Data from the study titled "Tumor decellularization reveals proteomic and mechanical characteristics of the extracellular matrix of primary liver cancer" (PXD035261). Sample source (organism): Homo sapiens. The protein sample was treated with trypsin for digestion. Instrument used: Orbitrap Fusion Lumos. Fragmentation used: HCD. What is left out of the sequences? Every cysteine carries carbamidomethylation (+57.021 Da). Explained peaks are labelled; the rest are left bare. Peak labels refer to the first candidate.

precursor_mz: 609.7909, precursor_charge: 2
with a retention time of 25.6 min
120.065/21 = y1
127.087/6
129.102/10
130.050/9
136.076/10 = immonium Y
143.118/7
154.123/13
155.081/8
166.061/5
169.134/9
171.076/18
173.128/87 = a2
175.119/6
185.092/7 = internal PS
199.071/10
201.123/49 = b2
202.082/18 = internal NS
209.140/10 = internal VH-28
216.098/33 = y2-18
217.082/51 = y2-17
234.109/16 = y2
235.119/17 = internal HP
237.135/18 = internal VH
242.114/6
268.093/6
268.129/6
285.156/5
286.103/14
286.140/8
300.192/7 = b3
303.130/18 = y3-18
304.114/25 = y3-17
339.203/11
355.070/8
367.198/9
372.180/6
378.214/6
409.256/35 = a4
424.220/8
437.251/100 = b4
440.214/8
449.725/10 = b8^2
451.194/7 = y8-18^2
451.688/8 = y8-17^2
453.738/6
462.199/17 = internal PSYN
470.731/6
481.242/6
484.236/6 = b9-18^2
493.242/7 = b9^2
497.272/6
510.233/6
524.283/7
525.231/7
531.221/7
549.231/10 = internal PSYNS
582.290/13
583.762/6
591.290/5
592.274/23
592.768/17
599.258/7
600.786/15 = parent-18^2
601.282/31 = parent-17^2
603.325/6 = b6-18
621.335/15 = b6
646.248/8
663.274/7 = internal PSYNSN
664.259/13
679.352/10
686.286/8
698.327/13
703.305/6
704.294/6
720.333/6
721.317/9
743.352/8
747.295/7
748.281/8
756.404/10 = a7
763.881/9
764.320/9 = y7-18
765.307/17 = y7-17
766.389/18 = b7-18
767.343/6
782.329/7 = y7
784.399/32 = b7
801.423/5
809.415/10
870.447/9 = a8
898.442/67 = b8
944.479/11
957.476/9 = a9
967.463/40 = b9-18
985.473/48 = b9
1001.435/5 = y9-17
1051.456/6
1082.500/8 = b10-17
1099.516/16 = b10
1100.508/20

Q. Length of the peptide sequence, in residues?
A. Residues: 11.

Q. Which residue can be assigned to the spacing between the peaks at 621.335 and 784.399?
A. For a gap of 163.064, the match is tyrosine (Y), with residue mass 163.063.

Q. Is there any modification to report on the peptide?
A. No modification to report.

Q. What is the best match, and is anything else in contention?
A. SIVHPSYNSNT
ID confidence: 99%
Could also be: nothing close

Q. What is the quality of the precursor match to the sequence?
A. The m/z calculates to 609.7911, so the error is -0.3 ppm.

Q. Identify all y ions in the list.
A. y1, y2 and y7.

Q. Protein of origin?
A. Serine protease 1 (PRSS1, P00760, Bos taurus), residues 93 to 103.